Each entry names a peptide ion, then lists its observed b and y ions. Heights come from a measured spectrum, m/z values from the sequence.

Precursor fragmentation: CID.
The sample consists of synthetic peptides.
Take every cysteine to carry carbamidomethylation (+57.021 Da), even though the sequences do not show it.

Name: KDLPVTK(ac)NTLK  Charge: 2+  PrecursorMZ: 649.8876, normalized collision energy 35
244.129;0.09 b2
260.197;0.02 y2
357.213;0.22 b3
361.245;0.02 y3
471.785;0.11 y8++
475.287;0.05 y4
520.293;0.04 b9++
528.327;0.10 y9++
553.334;0.07 b5
746.441;0.20 y6
824.488;0.05 b7
845.509;0.07 y7
938.531;0.02 b8
942.562;1.00 y8
1039.578;0.05 b9
1055.646;0.20 y9
1152.662;0.11 b10
1170.673;0.31 y10

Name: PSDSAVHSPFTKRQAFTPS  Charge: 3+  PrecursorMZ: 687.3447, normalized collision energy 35
203.103;0.05 y2
300.119;0.03 b3
304.150;0.02 y3
347.661;0.01 b7++
391.177;0.01 b8++
439.704;0.02 b9++
458.188;0.03 b5
557.257;0.03 b6
627.809;0.02 b12++
640.343;0.08 y11++
650.314;0.02 y6
694.315;0.03 b7
705.860;0.01 b13++
752.389;0.14 y13++
769.889;0.01 b14++
781.348;0.04 b8
801.923;0.13 y14++
805.408;0.05 b15++
806.416;0.03 y7
837.442;0.08 y15++
878.400;0.02 b9
878.942;0.23 b16++
880.958;0.16 y16++
929.466;1.00 b17++
934.510;0.02 y8
938.471;0.21 y17++
977.992;0.06 b18++
981.987;0.20 y18++
1279.679;0.01 y11

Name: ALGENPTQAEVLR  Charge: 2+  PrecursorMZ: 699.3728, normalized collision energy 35
242.150;0.02 b3
288.203;0.07 y2
371.193;0.07 b4
387.271;0.11 y3
457.259;0.10 y8++
485.235;0.19 b5
514.280;0.14 y9++
516.314;0.13 y4
578.801;0.04 y10++
582.288;0.04 b6
587.351;0.25 y5
607.312;0.22 y11++
663.854;0.07 y12++
683.336;0.05 b7
715.410;0.07 y6
811.394;0.09 b8
816.457;0.11 y7
882.432;0.08 b9
913.510;1.00 y8
1011.474;0.05 b10
1027.553;0.38 y9
1110.543;0.07 b11
1156.596;0.03 y10
1213.617;0.11 y11
1223.627;0.06 b12

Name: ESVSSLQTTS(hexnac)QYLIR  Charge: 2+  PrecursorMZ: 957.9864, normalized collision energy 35
288.203;0.17 y2
401.287;0.50 y3
403.182;0.08 b4
490.214;0.04 b5
564.350;1.00 y4
592.812;0.06 y8++
603.298;0.29 b6
656.841;0.89 y9++
692.409;0.91 y5
713.383;0.33 y10++
731.357;0.52 b7
800.415;0.48 y12++
832.405;0.34 b8
849.949;0.11 y13++
893.465;0.12 y14++
933.452;0.51 b9
982.520;0.53 y6
1083.568;0.02 y7
1184.616;0.03 y8
1223.564;0.25 b10
1312.674;0.17 y9
1351.622;0.08 b11
1425.758;0.24 y10
1512.790;0.18 y11
1514.686;0.11 b12
1599.822;0.02 y12
1627.770;0.04 b13
1740.854;0.07 b14
1785.923;0.04 y14

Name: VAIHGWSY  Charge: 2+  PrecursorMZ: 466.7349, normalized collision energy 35
171.113;0.06 b2
182.081;0.71 y1
239.642;0.01 b5++
269.113;0.56 y2
332.682;0.01 b6++
376.198;0.09 b7++
381.682;0.02 y6++
417.201;0.01 y7++
421.256;0.16 b4
455.193;0.02 y3
478.277;0.04 b5
512.214;0.03 y4
649.273;0.04 y5
664.357;0.73 b6
751.389;1.00 b7
762.357;0.23 y6
833.394;0.08 y7

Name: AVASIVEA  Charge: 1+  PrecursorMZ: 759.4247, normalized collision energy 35
242.150;0.02 b3
318.166;0.03 y3
329.182;0.06 b4
431.250;0.04 y4
442.266;0.49 b5
518.282;0.09 y5
541.334;0.88 b6
589.319;0.13 y6
670.377;1.00 b7
688.388;0.01 y7

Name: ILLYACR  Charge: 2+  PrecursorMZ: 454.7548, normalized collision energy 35
227.175;0.39 b2
335.150;0.03 y2
340.259;0.13 b3
341.671;0.09 y5++
398.213;0.02 y6++
406.187;0.14 y3
503.323;0.04 b4
569.250;0.37 y4
574.360;0.02 b5
682.334;1.00 y5
795.418;0.04 y6

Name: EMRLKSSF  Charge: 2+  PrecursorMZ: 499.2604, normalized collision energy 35
166.086;0.12 y1
234.626;0.02 y4++
253.118;0.14 y2
340.150;0.10 y3
369.219;0.02 y6++
373.205;0.06 b6++
417.191;0.39 b3
434.739;1.00 y7++
468.245;0.08 y4
530.276;0.06 b4
581.329;0.04 y5
658.370;0.47 b5
737.430;0.06 y6
745.403;0.08 b6
832.435;0.04 b7

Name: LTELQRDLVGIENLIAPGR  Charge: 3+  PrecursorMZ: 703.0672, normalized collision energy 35
329.193;0.38 y3
400.230;0.66 y4
435.246;0.01 y8++
485.272;0.02 b8++
513.314;0.64 y5
534.806;0.06 b9++
563.317;0.05 b10++
569.833;0.01 y11++
619.859;0.06 b11++
626.398;0.06 y6
684.380;0.12 b12++
740.441;0.12 y7
741.425;0.24 b6
797.944;1.00 b14++
825.968;0.03 y15++
854.486;0.75 b15++
869.484;0.10 y8
882.510;0.07 y16++
890.004;0.71 b16++
938.531;0.02 b17++
947.031;0.02 y17++
969.536;0.03 b8
1039.589;0.04 y10
1068.605;0.09 b9
1125.626;0.02 b10
1238.710;0.05 b11

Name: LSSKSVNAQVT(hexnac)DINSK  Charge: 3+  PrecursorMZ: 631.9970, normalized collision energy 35
201.123;0.05 b2
234.145;0.02 y2
288.155;0.02 b3
301.679;0.01 b6++
348.188;0.10 y3
358.701;0.02 b7++
394.219;0.04 b8++
416.250;0.04 b4
440.717;0.09 y6++
458.248;0.58 b9++
461.272;0.16 y4
490.251;0.15 y7++
507.783;1.00 b10++
554.280;0.02 y8++
576.299;0.19 y5
589.799;0.07 y9++
602.351;0.09 b6
659.846;0.04 b11++
696.354;0.04 y11++
716.394;0.08 b7
717.360;0.10 b12++
739.870;0.02 y12++
773.902;0.09 b13++
787.431;0.07 b8
803.918;0.02 y13++
830.923;0.10 b14++
874.439;0.04 b15++
880.426;0.40 y6
890.950;0.05 y15++
915.489;0.18 b9
979.494;0.14 y7
1014.558;0.05 b10
1107.553;0.02 y8

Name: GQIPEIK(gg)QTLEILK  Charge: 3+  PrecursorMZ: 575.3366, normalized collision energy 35
186.087;0.08 b2
299.171;0.07 b3
440.748;0.01 b7++
502.324;0.01 y4
504.777;0.01 b8++
543.830;0.04 y8++
555.301;0.02 b9++
600.372;0.02 y9++
615.408;0.02 y5
638.351;0.02 b6
713.419;1.00 y11++
716.455;0.02 y6
769.961;0.19 y12++
844.514;0.02 y7

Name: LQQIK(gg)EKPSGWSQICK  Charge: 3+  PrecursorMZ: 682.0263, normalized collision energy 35
242.150;0.20 b2
307.143;0.03 y2
318.163;0.01 y5++
363.219;0.02 b5++
370.208;0.11 b3
411.202;0.04 y6++
420.228;0.03 y3
427.740;0.02 b6++
483.293;0.11 b4
491.788;0.14 b7++
531.755;0.32 y9++
540.314;0.04 b8++
548.286;0.04 y4
583.830;0.06 b9++
595.803;0.37 y10++
612.341;0.05 b10++
635.318;0.12 y5
660.324;0.29 y11++
705.380;0.03 b11++
725.430;0.11 b5
748.896;0.01 b12++
781.393;0.48 y12++
812.926;0.02 b13++
821.397;0.07 y6
837.935;0.58 y13++
854.473;0.15 b6
869.468;0.06 b14++
878.419;0.07 y7
901.965;1.00 y14++
949.483;0.07 b15++
965.451;0.10 y8
982.568;0.09 b7
1062.504;0.40 y9

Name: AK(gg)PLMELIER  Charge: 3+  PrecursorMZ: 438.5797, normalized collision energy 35
175.119;0.08 y1
209.126;0.04 y3++
265.668;0.21 y4++
304.162;0.40 y2
314.182;0.28 b2
328.183;0.19 b5++
330.190;0.12 y5++
392.705;0.49 b6++
395.710;0.07 y6++
411.235;0.05 b3
417.246;1.00 y3
449.247;0.46 b7++
500.778;0.21 y8++
505.789;0.30 b8++
524.319;0.16 b4
530.330;0.44 y4
570.310;0.04 b9++
655.360;0.20 b5
659.372;0.24 y5
784.402;0.32 b6
790.413;0.01 y6
897.486;0.06 b7